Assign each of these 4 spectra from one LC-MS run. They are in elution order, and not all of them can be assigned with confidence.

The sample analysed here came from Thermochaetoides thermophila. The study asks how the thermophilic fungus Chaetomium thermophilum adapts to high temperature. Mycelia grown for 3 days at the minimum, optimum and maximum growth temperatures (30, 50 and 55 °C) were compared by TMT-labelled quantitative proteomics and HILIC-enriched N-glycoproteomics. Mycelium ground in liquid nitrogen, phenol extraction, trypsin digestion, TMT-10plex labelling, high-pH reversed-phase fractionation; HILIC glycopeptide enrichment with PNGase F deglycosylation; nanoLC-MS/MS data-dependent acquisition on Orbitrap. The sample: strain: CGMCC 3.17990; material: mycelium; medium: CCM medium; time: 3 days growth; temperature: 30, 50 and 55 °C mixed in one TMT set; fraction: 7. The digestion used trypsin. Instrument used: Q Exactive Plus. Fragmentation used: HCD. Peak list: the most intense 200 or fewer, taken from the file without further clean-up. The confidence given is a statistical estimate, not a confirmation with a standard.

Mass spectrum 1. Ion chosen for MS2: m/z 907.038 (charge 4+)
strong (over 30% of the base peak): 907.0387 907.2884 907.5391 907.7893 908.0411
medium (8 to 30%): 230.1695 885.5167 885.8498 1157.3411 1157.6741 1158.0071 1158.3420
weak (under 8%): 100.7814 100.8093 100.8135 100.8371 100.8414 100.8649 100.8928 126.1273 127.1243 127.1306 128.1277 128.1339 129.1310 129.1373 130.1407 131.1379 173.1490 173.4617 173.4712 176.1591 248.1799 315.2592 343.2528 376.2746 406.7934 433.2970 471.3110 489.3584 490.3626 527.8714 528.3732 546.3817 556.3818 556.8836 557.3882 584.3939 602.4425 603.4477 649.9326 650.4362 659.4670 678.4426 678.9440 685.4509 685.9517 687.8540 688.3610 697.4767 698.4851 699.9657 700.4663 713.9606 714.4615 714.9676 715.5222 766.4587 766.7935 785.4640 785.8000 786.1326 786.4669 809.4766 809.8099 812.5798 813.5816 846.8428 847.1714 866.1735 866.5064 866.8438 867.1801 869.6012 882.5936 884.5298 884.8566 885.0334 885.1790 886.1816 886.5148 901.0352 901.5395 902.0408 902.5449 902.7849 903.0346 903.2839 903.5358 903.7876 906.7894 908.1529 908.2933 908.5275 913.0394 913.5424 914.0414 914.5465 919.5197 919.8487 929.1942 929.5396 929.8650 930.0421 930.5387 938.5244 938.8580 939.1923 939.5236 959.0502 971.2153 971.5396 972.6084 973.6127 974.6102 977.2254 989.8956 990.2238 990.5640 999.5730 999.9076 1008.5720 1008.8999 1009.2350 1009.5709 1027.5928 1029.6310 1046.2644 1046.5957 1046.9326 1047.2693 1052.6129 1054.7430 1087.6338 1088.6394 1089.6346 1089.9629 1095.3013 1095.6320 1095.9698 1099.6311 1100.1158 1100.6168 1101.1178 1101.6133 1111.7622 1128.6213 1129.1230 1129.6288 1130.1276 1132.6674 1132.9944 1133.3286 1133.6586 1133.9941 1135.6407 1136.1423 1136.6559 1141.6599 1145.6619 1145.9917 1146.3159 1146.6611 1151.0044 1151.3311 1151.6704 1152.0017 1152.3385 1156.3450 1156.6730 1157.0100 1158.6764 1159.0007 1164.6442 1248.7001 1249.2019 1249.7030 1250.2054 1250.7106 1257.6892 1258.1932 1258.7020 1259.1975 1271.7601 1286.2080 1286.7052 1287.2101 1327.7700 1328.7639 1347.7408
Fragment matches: tag reporter (126.13); tag reporter (127.12); tag reporter (127.13); tag reporter (128.13); tag reporter (128.13); tag reporter (129.13); tag reporter (129.14); tag reporter (130.14); tag reporter (131.14); whole tag (230.17); a1 (315.26); b1 (343.25); y1 (376.27); y5++ (406.79); b2 (471.31); y2 (489.36); y2 iso1 (490.36); b5++ (527.87); b5++ iso1 (528.37); b3 (584.39); y3 (602.44); y3 iso1 (603.45); b7++ (649.93); b7++ iso1 (650.44); b8++ (685.45); b8++ iso1 (685.95); b4 (697.48); b4 iso1 (698.49); y4 (715.52); b14+++ (785.46); b14+++ iso1 (785.80); b14+++ iso2 (786.13); b14+++ iso3 (786.47); y5 (812.58); y5 iso1 (813.58); b16+++ (846.84); b16+++ iso1 (847.17); b11++ (884.53); b11++ iso1 (885.03); b17+++ (885.18); b17+++ iso1 (885.52); b17+++ iso2 (885.85); b17+++ iso3 (886.18); y11++ (901.04); y11++ iso1 (901.54); y11++ iso2 (902.04); y11++ iso3 (902.54); precursor-NH3++++ (902.78); precursor-NH3++++ iso1 (903.03); precursor-NH3++++ iso2 (903.28); precursor-NH3++++ iso3 (903.54); precursor++++ (907.04); precursor++++ iso1 (907.29); precursor++++ iso2 (907.54); precursor++++ iso3 (907.79); b12++ (913.04); b12++ iso1 (913.54); b12++ iso2 (914.04); b12++ iso3 (914.55); y12++ (929.54); y12++ iso1 (930.04); y12++ iso2 (930.54); b18+++ (938.52); b18+++ iso1 (938.86); b18+++ iso2 (939.19); b18+++ iso3 (939.52); y6 (972.61); y6 iso1 (973.61); y6 iso2 (974.61); b20+++ (1008.57); b20+++ iso1 (1008.90); b20+++ iso2 (1009.24); b20+++ iso3 (1009.57); b21+++ (1046.26); b21+++ iso1 (1046.60); b21+++ iso2 (1046.93); b21+++ iso3 (1047.27); b5 (1054.74); y7 (1087.63); y7 iso1 (1088.64); y7 iso2 (1089.63); y15++ (1128.62); y15++ iso1 (1129.12); y15++ iso2 (1129.63); y15++ iso3 (1130.13); y9 (1271.76); y18++ (1286.21); y18++ iso1 (1286.71); y18++ iso2 (1287.21)
Shortlist: {"[TMT6plex]-LQILK[TMT6plex]PFAPWDGK[TMT6plex]D[Carbamidomethyl]AIDC[Carbamidomethyl]PILIK[TMT6plex]": "45%", "[TMT6plex]-LQILK[TMT6plex]PFAPWD[Carbamidomethyl]GK[TMT6plex]DAIDC[Carbamidomethyl]PILIK[TMT6plex]": "40%", "something unlisted": "15%"}
Localization is not certain.

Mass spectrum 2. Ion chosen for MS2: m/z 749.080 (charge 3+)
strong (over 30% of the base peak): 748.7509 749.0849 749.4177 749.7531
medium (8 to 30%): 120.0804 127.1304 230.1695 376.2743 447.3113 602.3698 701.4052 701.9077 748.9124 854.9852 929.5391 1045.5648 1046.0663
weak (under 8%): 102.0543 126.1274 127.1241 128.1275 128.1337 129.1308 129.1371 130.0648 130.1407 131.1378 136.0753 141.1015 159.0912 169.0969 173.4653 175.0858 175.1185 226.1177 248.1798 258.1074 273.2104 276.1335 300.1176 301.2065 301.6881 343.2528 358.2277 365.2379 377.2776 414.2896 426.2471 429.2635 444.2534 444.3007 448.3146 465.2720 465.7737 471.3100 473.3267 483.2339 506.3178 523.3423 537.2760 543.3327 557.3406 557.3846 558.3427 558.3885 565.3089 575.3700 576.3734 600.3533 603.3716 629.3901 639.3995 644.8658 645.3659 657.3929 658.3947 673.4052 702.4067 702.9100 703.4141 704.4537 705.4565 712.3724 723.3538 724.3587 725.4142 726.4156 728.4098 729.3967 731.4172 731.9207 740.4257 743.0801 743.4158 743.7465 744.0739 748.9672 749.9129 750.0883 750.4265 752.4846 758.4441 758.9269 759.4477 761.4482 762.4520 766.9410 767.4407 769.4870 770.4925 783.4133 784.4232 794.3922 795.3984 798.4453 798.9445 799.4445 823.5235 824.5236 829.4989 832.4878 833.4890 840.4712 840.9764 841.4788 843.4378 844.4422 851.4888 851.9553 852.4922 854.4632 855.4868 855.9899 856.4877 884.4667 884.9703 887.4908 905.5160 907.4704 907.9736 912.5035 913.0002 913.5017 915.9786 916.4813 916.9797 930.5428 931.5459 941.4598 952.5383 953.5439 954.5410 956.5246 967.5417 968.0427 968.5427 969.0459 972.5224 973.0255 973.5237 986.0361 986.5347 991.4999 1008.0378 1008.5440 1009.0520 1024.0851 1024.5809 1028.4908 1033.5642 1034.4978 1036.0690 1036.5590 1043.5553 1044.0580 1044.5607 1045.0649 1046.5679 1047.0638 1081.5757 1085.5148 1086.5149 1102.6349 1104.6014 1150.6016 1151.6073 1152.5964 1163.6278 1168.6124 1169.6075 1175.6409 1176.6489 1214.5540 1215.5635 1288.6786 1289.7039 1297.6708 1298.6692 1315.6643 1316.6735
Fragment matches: imm E (102.05); imm F (120.08); tag reporter (126.13); tag reporter (127.12); tag reporter (127.13); tag reporter (128.13); tag reporter (128.13); tag reporter (129.13); tag reporter (129.14); tag reporter (130.14); tag reporter (131.14); imm W (159.09); whole tag (230.17); b1 (343.25); y1 (376.27); y1 iso1 (377.28); b2 (444.30); y2 (447.31); y2 iso1 (448.31); y6++ (465.27); y6++ iso1 (465.77); int PAWQ (483.23); b3 (557.38); y3-NH3 (558.34); b3 iso1 (558.39); y3 (575.37); y3 iso1 (576.37); b4 (704.45); b4 iso1 (705.46); y4 (761.45); y4 iso1 (762.45); y5 (832.49); y5 iso1 (833.49); b5 (851.49); b5 iso1 (852.49); y6-NH3 (912.50); y6-NH3 iso1 (913.50); y6 (929.54); y6 iso1 (930.54); y6 iso2 (931.55); b6 (952.54); b6 iso1 (953.54); b6 iso2 (954.54); b7 (1081.58); b8-H2O (1150.60); b8-H2O iso1 (1151.61); y8 (1163.63); b8 (1168.61); b8 iso1 (1169.61); b9-H2O (1297.67); b9-H2O iso1 (1298.67)
Shortlist: {"[TMT6plex]-LTIFM[Oxidation]TESFPAWQAK[TMT6plex] as its M+1 isotope": "90%"}
Protein match: leucine--tRNA ligase (CTHT_0015400, G0S1Z5)
Location: 976-990

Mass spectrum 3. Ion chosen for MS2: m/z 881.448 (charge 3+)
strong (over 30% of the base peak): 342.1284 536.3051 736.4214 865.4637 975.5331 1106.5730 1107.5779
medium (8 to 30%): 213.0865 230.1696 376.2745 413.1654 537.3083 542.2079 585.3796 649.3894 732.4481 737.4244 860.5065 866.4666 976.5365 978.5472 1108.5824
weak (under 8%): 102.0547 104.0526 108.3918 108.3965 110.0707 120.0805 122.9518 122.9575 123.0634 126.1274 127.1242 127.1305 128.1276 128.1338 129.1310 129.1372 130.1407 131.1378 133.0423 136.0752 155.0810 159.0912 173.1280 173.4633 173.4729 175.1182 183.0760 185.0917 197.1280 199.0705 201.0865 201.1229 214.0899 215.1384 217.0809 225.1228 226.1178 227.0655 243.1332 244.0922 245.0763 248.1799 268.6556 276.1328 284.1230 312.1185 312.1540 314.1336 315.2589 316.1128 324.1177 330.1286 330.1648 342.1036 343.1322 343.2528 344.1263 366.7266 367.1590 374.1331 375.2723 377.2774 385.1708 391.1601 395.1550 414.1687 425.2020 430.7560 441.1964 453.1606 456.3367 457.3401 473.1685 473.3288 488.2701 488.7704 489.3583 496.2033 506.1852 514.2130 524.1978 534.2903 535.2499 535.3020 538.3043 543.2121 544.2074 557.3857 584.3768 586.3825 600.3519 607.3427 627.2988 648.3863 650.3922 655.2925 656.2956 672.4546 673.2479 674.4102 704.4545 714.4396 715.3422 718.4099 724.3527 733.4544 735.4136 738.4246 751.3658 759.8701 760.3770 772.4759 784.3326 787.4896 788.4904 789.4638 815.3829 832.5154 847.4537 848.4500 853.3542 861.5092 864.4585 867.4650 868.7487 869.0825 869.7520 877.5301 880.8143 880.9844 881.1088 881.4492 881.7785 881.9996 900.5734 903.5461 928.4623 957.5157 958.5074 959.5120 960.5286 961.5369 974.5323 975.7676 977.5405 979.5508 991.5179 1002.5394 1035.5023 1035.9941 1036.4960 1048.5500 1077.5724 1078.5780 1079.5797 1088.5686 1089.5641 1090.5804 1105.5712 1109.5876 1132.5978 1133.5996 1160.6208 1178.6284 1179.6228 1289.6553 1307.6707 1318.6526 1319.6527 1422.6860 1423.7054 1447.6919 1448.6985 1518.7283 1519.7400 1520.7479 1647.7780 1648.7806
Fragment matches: imm E (102.05); imm M (104.05); imm F (120.08); tag reporter (126.13); tag reporter (127.12); tag reporter (127.13); tag reporter (128.13); tag reporter (128.13); tag reporter (129.13); tag reporter (129.14); tag reporter (130.14); tag reporter (131.14); imm C(cam) (133.04); int SL-CO (173.13); int EA-H2O (183.08); int PD-CO (185.09); int ES-H2O (199.07); int EA (201.09); int SL (201.12); int PD (213.09); int PD iso1 (214.09); int LE-CO (215.14); int ES (217.08); int LE-H2O (225.12); int DE-H2O (227.07); whole tag (230.17); int LE (243.13); int QD (244.09); int DE (245.08); y2++ (268.66); int FQ (276.13); int EAE-H2O (312.12); int IES-H2O (312.15); a1 (315.26); int DEA (316.11); int PDE-H2O (324.12); int EAE (330.13); int IES (330.16); int PDE (342.13); int PDE iso1 (343.13); b1 (343.25); y1 (376.27); y1 iso1 (377.28); int FQD (391.16); int PDEA (413.17); int PDEA iso1 (414.17); b2 (456.34); b2 iso1 (457.34); y2 (536.31); y2 iso1 (537.31); int PDEAE (542.21); int PDEAE iso1 (543.21); a3 (557.39); b3 (585.38); b3 iso1 (586.38); y3 (649.39); y3 iso1 (650.39); int PDEAEI (655.29); int PDEAEI iso1 (656.30); a4 (704.45); b4-H2O (714.44); y4-H2O (718.41); b4 (732.45); b4 iso1 (733.45); y4 (736.42); y4 iso1 (737.42); y4 iso2 (738.42); y11-H2O++ (751.37); y11++ (760.38); a5 (832.52); y5-H2O (847.45); y5-H2O iso1 (848.45); b5 (860.51); b5 iso1 (861.51); y5 (865.46); y5 iso1 (866.47); y5 iso2 (867.47); precursor+++ (881.11); precursor+++ iso1 (881.45); precursor+++ iso2 (881.78); b6-H2O (957.52); b6-NH3 (958.51); b6-NH3 iso1 (959.51); y6-H2O (960.53); y6-H2O iso1 (961.54); b6 (975.53); b6 iso1 (976.54); b6 iso2 (977.54); y6 (978.55); y6 iso1 (979.55); y8-H2O (1160.62); y8 (1178.63); y8 iso1 (1179.62); y9-H2O (1289.66); y9 (1307.67); y10 (1422.69); y11 (1519.74); y11 iso1 (1520.75)
Shortlist: {"[TMT6plex]-LLEFQDM[Oxidation]PDEAEIESLC[Carbamidomethyl]K[TMT6plex] as its M+1 isotope": "85%", "[TMT6plex]-LLEFQDMP[Oxidation]DEAEIESLC[Carbamidomethyl]K[TMT6plex] as its M+1 isotope": "5%"}
Localization is not certain.
Protein match: MIF4G domain-containing protein (CTHT_0071550, G0SFP0)
Location: 1359-1376

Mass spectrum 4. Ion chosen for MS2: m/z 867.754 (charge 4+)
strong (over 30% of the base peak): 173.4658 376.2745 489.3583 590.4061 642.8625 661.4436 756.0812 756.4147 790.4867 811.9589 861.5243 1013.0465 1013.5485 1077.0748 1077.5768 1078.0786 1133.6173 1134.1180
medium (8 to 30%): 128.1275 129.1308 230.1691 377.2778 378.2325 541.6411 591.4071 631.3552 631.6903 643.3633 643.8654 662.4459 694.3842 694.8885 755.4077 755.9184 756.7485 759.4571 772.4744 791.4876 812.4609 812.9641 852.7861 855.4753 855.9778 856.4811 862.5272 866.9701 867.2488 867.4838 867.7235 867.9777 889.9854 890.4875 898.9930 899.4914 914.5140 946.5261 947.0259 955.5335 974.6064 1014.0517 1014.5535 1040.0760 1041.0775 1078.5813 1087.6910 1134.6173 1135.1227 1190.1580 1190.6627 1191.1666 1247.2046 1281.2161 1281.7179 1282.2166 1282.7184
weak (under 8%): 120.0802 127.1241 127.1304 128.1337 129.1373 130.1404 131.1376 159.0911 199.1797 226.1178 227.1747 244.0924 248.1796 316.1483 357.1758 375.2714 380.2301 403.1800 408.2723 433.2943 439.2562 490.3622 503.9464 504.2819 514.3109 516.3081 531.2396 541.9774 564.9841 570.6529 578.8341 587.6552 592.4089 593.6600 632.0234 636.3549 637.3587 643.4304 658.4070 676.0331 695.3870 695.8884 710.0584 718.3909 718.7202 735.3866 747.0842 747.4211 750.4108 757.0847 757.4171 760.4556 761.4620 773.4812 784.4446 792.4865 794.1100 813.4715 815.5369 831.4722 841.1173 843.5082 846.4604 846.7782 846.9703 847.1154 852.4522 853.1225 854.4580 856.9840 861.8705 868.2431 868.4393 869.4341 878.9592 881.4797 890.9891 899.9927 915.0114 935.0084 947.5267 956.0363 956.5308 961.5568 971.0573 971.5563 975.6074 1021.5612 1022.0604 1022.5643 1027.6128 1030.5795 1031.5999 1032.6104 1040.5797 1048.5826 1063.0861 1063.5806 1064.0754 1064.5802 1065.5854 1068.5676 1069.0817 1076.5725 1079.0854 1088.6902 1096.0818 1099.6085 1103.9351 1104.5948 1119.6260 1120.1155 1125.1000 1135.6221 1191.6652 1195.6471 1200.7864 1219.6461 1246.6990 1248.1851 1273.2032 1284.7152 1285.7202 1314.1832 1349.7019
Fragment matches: tag reporter (127.12); tag reporter (127.13); tag reporter (128.13); tag reporter (128.13); tag reporter (129.13); tag reporter (129.14); tag reporter (130.14); tag reporter (131.14); int II-CO (199.18); int QP (226.12); int II (227.17); whole tag (230.17); int DQ (244.09); int SLD (316.15); int LDQ (357.18); y1 (376.27); y1 iso1 (377.28); int SSLD (403.18); b3++ (408.27); y2 (489.36); y2 iso1 (490.36); b5++ (514.31); b6++ (578.83); y3 (590.41); y3 iso1 (591.41); y3 iso2 (592.41); b7++ (642.86); b7++ iso1 (643.36); y4-H2O (643.43); b7++ iso2 (643.87); y4 (661.44); y4 iso1 (662.45); y5-H2O (772.47); y5-H2O iso1 (773.48); y5 (790.49); y5 iso1 (791.49); y5 iso2 (792.49); b10++ (811.96); b10++ iso1 (812.46); b10++ iso2 (812.96); b10++ iso3 (813.47); b3 (815.54); y6-H2O (843.51); b11++ (855.48); b11++ iso1 (855.98); b11++ iso2 (856.48); b11++ iso3 (856.98); y6 (861.52); y6 iso1 (862.53); precursor++++ (867.25); b12-H2O++ (889.99); b12-H2O++ iso1 (890.49); b12-H2O++ iso2 (890.99); b12++ (898.99); b12++ iso1 (899.49); b12++ iso2 (899.99); b13-H2O++ (946.53); b13-H2O++ iso1 (947.03); b13-H2O++ iso2 (947.53); b13++ (955.53); b13++ iso1 (956.04); b13++ iso2 (956.53); y7 (974.61); y7 iso1 (975.61); b14++ (1013.05); b14++ iso1 (1013.55); b14++ iso2 (1014.05); b14++ iso3 (1014.55); b5 (1027.61); b15-NH3++ (1068.57); b15++ (1077.07); b15++ iso1 (1077.58); b15++ iso2 (1078.08); b15++ iso3 (1078.58); y8 (1087.69); y8 iso1 (1088.69); b16-NH3++ (1125.10); b16++ (1133.62); b16++ iso1 (1134.12); b16++ iso2 (1134.62); b16++ iso3 (1135.12); b17++ (1190.16); b17++ iso1 (1190.66); b17++ iso2 (1191.17); b17++ iso3 (1191.67); b18++ (1246.70); b18++ iso1 (1247.20); b7 (1284.72); b7 iso1 (1285.72)
Shortlist: {"[TMT6plex]-DLK[TMT6plex]PDEQPQLSSLDQIILLAEATIK[TMT6plex] as its M+2 isotope": "99%"}
Protein match: Uncharacterized protein (CTHT_0064890, G0SG35)
Location: 335-359